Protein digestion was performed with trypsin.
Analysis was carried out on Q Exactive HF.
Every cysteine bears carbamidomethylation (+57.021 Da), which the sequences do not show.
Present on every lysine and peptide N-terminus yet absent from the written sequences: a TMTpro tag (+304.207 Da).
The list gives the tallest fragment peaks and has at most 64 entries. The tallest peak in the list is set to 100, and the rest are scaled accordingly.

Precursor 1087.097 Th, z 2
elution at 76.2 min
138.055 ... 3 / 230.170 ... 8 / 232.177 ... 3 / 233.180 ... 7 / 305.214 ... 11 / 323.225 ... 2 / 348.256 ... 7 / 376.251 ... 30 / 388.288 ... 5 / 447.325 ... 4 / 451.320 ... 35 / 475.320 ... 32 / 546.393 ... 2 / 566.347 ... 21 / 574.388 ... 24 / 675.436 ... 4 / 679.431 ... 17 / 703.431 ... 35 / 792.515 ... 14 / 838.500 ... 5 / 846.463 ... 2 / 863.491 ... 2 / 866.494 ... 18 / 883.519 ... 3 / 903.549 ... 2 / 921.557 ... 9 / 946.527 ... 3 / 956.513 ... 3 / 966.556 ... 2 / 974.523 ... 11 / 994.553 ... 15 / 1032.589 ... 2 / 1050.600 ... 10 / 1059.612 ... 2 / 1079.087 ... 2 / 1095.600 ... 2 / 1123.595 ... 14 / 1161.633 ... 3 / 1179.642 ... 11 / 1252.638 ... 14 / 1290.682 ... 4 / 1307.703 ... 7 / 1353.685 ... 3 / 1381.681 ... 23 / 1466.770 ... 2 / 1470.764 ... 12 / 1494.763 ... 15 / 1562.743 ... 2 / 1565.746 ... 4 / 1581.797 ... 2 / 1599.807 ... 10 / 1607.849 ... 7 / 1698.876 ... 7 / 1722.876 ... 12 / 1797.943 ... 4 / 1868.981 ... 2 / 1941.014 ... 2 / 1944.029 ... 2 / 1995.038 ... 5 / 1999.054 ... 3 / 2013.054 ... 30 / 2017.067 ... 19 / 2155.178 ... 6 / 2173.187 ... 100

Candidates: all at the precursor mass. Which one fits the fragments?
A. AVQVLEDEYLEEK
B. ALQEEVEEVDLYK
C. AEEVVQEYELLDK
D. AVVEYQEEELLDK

D, that is, AVVEYQEEELLDK. For the b and y ions, the match counts are 7 for A, 4 for B, 12 for C and 24 for D.

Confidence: 0.99
Fragment matches: 305.214 -> tag ion, 348.256 -> a1, 376.251 -> b1, 447.325 -> a2, 451.320 -> y1, 475.320 -> b2, 546.393 -> a3, 566.347 -> y2, 574.388 -> b3, 675.436 -> a4, 679.431 -> y3, 703.431 -> b4, 792.515 -> y4, 838.500 -> a5, 866.494 -> b5, 903.549 -> y5-H2O, 921.557 -> y5, 966.556 -> a6, 994.553 -> b6, 1032.589 -> y6-H2O, 1050.600 -> y6, 1095.600 -> a7, 1123.595 -> b7, 1161.633 -> y7-H2O, 1179.642 -> y7, 1252.638 -> b8, 1290.682 -> y8-NH3, 1307.703 -> y8, 1353.685 -> a9, 1381.681 -> b9, 1466.770 -> a10, 1470.764 -> y9, 1494.763 -> b10, 1581.797 -> y10-H2O, 1599.807 -> y10, 1607.849 -> b11, 1698.876 -> y11, 1722.876 -> b12, 1797.943 -> y12, 2173.187 -> parent